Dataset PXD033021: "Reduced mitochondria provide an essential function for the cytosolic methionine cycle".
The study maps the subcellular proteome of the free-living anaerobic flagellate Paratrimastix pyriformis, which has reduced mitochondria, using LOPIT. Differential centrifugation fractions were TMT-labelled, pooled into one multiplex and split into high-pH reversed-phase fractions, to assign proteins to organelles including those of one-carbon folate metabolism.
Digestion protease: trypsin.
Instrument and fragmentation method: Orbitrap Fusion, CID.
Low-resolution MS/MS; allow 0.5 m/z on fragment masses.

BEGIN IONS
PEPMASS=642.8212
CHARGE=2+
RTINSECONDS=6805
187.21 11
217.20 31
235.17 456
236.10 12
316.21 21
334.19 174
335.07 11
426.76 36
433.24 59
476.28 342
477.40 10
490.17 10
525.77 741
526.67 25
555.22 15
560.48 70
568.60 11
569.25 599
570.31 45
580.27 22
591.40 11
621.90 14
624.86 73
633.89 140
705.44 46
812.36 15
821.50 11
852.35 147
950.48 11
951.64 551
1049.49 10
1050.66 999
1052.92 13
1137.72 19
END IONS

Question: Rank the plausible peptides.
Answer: [+229.1629]-METNFVVSE
Probability correct: 99%

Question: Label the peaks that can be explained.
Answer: 1050.66 (b7) | 951.64 (b6) | 235.17 (y2) | 334.19 (y3) | 852.35 (b5) | 633.89 (p-H2O 2+) | 433.24 (y4) | 705.44 (b4) | 217.20 (y2-H2O) | 580.27 (y5) | 316.21 (y3-H2O) | 1137.72 (b8)